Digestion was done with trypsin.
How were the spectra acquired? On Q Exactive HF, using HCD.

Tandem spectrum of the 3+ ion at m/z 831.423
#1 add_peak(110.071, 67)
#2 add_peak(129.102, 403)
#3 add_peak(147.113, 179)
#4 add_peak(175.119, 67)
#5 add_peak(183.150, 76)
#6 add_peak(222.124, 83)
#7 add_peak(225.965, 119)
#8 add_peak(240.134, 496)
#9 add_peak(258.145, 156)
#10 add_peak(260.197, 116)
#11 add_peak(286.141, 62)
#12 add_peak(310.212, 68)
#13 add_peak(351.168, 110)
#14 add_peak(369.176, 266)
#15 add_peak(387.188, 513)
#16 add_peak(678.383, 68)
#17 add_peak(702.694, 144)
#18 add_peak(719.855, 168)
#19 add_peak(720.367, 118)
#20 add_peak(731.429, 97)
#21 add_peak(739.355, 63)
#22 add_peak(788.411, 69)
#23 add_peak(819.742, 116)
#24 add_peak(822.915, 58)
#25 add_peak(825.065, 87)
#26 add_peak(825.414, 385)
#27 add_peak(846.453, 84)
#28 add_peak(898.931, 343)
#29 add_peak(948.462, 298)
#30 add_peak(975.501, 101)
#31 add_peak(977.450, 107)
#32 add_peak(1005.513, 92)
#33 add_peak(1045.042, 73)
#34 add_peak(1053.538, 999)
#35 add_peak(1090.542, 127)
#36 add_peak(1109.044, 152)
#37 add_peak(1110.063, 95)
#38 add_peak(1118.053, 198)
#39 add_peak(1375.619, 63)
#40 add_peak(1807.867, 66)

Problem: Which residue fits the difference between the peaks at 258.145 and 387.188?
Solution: The distance between the peaks is 129.043, which fits the residue mass of glutamate (E), 129.043.

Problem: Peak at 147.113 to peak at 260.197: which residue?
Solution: Subtraction gives 113.084, which matches the residue mass of leucine or isoleucine (L/I) (113.084).

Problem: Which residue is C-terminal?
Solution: K = lysine.

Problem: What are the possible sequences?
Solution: EKEPIVGSVDYGKDEDSAEALLK
Probability correct: 0.99

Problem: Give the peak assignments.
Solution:
y1-H2O 129.102
y1 147.113
b2-H2O 240.134
b2 258.145
y2 260.197
PIV internal 310.212
b3-H2O 369.176
b3 387.188
b6-H2O 678.383
y20+++ 702.694
y13++ 719.855
y7 731.429
precursor-H2O+++ 825.414
y8 846.453
y17++ 898.931
y18++ 948.462
y9 975.501
y20++ 1053.538
y21-H2O++ 1109.044
y21++ 1118.053